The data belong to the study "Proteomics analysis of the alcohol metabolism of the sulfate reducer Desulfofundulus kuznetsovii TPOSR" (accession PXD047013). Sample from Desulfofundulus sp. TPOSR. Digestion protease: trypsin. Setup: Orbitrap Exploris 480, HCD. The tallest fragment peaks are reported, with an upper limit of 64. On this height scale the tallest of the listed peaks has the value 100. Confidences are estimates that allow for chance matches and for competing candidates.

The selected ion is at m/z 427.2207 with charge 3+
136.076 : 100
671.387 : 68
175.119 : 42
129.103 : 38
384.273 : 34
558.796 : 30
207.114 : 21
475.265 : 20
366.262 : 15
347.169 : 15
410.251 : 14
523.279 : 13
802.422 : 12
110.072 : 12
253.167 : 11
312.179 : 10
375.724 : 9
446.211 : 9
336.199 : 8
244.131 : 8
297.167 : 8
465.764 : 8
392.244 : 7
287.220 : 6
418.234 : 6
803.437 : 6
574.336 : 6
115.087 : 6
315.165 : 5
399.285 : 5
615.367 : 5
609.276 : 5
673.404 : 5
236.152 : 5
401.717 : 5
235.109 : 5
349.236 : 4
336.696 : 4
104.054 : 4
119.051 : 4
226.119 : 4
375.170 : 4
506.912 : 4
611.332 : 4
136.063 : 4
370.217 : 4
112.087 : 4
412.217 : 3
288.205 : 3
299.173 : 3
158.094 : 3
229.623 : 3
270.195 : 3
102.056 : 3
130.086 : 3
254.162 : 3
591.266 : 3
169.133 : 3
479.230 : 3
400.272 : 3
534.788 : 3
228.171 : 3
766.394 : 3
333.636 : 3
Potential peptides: {"YADKMPVKGDR": "secure"}
Modified residues: none; Theoretical neutral mass: 1278.6391 Da; Error: +0.9 ppm; Intensity explained: 60%; Bonds covered: 9 of 10; Source protein: CRISPR-associated protein TM1802 (Cas_TM1802) (SAMN02745219_03415, A0A1M6MEN3); Order not shown by the fragments: G9-D10
Ions assigned:
136.076 : 100 = immonium Y
671.387 : 68 = y6
175.119 : 42 = y1
129.103 : 38 = none
384.273 : 34 = none
558.796 : 30 = y10++
207.114 : 21 = a2
475.265 : 20 = y4
366.262 : 15 = none
347.169 : 15 = y3
410.251 : 14 = none
523.279 : 13 = y9++
802.422 : 12 = y7
110.072 : 12 = none
253.167 : 11 = none
312.179 : 10 = none
375.724 : 9 = none
446.211 : 9 = internal ADKM
336.199 : 8 = y6++
244.131 : 8 = internal DK
297.167 : 8 = none
465.764 : 8 = y8++
392.244 : 7 = none
287.220 : 6 = none
418.234 : 6 = none
803.437 : 6 = none
574.336 : 6 = y5
115.087 : 6 = none
315.165 : 5 = internal ADK
399.285 : 5 = none
615.367 : 5 = none
609.276 : 5 = b5
673.404 : 5 = none
236.152 : 5 = none
401.717 : 5 = y7++
235.109 : 5 = b2
349.236 : 4 = none
336.696 : 4 = none
104.054 : 4 = immonium M
119.051 : 4 = none
226.119 : 4 = none
375.170 : 4 = internal DKM
506.912 : 4 = none
611.332 : 4 = none
136.063 : 4 = none
370.217 : 4 = none
112.087 : 4 = immonium R-NH3
412.217 : 3 = none
288.205 : 3 = none
299.173 : 3 = none
158.094 : 3 = y1-NH3
229.623 : 3 = y4-NH3++
270.195 : 3 = none
102.056 : 3 = none
130.086 : 3 = none
254.162 : 3 = none
591.266 : 3 = b5-H2O
169.133 : 3 = none
479.230 : 3 = none
400.272 : 3 = none
534.788 : 3 = none
228.171 : 3 = internal VK
766.394 : 3 = none
333.636 : 3 = none